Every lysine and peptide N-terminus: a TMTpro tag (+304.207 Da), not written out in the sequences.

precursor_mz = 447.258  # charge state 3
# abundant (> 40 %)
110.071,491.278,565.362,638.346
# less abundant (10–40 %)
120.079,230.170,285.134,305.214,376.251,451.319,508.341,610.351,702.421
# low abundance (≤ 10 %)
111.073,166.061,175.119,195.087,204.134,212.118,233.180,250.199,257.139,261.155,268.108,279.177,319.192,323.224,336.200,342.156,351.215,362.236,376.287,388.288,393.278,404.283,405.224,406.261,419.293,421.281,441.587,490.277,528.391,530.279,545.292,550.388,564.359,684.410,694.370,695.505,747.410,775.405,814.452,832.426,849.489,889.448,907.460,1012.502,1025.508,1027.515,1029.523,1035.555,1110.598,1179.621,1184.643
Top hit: ADFHGGK (near certain)
Mods: only the fixed ones | Intensity explained: 82% | Measured neutral mass: 1338.752 Da | Stretches of unproven order: none
Fragment assignments:
immonium H	110.071
immonium H M+1	111.073
immonium F	120.079
HG internal	195.087
FH-CO internal	257.139
FH internal	285.134
cleaved tag	305.214
FHG internal	342.156
b(1)	376.251
precursor-NH3(3+)	441.587
y(1)	451.319
b(2)	491.278
y(2)	508.341
y(3)	565.362
a(3)	610.351
b(3)	638.346
y(4)-H2O	684.410
y(4)	702.421
a(4)	747.410
b(4)	775.405
b(5)	832.426
y(5)	849.489
b(6)	889.448

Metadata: Source species: Mus musculus. Experimental condition: strain: C57BL/6J; genotype: wild type; mixed in run: ages 6, 15, 24 and 30 months. Enzyme: trypsin. Acquisition was done on Orbitrap Fusion Lumos.